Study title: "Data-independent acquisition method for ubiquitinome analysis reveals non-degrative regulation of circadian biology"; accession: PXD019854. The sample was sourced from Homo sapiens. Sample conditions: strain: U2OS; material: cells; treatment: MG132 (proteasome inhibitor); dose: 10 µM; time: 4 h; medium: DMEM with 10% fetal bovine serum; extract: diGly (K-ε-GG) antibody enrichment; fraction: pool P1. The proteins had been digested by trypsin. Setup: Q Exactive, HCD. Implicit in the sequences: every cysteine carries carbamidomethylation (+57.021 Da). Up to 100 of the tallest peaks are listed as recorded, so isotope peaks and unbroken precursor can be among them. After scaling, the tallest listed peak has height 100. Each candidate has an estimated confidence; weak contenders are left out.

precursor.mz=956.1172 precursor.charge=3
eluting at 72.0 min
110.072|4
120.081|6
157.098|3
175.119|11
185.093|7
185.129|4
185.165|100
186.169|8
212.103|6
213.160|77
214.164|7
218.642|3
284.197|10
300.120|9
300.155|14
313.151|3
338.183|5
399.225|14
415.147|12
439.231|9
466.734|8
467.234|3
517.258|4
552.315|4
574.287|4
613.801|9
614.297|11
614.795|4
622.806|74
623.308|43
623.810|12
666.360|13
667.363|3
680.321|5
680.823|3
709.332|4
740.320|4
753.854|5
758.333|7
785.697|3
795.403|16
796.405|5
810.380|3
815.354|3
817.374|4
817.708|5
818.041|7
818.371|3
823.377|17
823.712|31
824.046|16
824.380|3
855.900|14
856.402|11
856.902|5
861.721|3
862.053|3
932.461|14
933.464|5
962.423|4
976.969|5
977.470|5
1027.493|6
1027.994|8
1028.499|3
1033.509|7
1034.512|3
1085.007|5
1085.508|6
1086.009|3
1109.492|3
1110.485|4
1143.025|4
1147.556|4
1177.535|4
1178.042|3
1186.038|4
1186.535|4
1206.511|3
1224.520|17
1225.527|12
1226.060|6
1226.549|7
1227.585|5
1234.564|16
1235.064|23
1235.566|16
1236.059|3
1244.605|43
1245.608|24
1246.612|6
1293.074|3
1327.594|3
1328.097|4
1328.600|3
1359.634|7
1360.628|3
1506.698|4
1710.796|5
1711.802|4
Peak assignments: 175.119 = y1 +R; 338.183 = y2 +Y; 439.231 = y3 +T; 552.315 = y4 +L; 666.360 = y5 +N; 795.403 = y6 +E; 932.461 = y7 +H; 466.734 = y7++; 1033.509 = y8 +T; 517.258 = y8++; 1147.556 = y9 +N; 1244.605 = y10 +P; 622.806 = y10++; 1359.634 = y11 +D; 680.321 = y11++; 1506.698 = y12 +F; 753.854 = y12++; 1710.796 = y14 +GF; 855.900 = y14++; 976.969 = y15++ +K(gg); 1027.493 = y16++ +T; 1085.007 = y17++ +D; 1186.038 = y19++ +SD; 1234.564 = y20++ +P; 861.721 = y21+++ +D; 1327.594 = y22++ +A; 213.160 = b2 +VL; 284.197 = b3 +A; 399.225 = b4 +D; 1227.585 = y10-NH3; 613.801 = y10-H2O++; 614.297 = y10-NH3++; 1226.060 = y20-NH3++; 185.165 = a2; 157.098 = internal PS-CO; 185.093 = internal PS; 185.129 = internal LA; 212.103 = internal PN; 300.120 = internal DPS; 300.155 = internal LAD; 313.151 = internal PNT; 415.147 = internal DPSD; 758.333 = internal PSDDTK(gg); 110.072 = imm(H); 120.081 = imm(F); 186.169 = a2 iso1; 214.164 = b2 iso1; 467.234 = y7++ iso1; 614.795 = y10-NH3++ iso1; 623.308 = y10++ iso1; 623.810 = y10++ iso2; 667.363 = y5 iso1; 680.823 = y11++ iso1; 796.405 = y6 iso1; 856.402 = y14++ iso1; 856.902 = y14++ iso2; 862.053 = y21+++ iso1; 933.464 = y7 iso1; 977.470 = y15++ iso1; 1027.994 = y16++ iso1; 1028.499 = y16++ iso2; 1034.512 = y8 iso1; 1085.508 = y17++ iso1; 1086.009 = y17++ iso2; 1186.535 = y19++ iso1; 1235.064 = y20++ iso1; 1235.566 = y20++ iso2; 1236.059 = y20++ iso3; 1245.608 = y10 iso1; 1246.612 = y10 iso2; 1328.097 = y22++ iso1; 1328.600 = y22++ iso2; 1360.628 = y11 iso1; 1711.802 = y14 iso1
Top candidate: VLADPSDDTK(gg)GFFDPNTHENLTYR
Estimated confidence: 99%
Also possible: n/a
Formula: C125H184N34O44; Monoisotopic mass: 2865.3206 Da; Error: +3.2 ppm; Matched intensity: 83%; Backbone bonds with an ion: 20 of 23; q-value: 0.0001; From protein: Plectin (PLEC, Q15149); Precursor neutral mass: 2865.330 Da; Order not fixed by the main ion series: V1-L2, S6-D7, G11-F12